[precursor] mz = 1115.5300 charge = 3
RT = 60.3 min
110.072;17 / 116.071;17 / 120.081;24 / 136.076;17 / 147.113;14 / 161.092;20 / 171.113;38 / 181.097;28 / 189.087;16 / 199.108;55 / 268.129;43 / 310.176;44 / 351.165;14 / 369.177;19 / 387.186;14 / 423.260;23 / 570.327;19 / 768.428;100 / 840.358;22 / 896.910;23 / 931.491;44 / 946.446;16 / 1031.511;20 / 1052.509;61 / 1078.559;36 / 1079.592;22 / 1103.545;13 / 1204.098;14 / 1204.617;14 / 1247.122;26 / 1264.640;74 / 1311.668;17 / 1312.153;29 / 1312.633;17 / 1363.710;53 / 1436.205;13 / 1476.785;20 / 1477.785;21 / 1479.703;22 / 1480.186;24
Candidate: STPTSTM[+15.9949]ESSLEFTQSHLVC[+57.0215]LC[+57.0215]QRHVRH
Probability correct: 0.60
Neutral mass: 3343.568 Da
Explained peaks:
m/z 268.13: b3-H2O
m/z 1312.15: y21 2+
m/z 120.08: imm F
m/z 1479.70: y24 2+
m/z 1477.79: y11
m/z 161.09: a2
m/z 369.18: b4-H2O
m/z 110.07: imm H
m/z 189.09: b2
m/z 1204.10: y19 2+
m/z 387.19: b4

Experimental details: Organism(s): Homo sapiens. MS/MS fragmentation: HCD.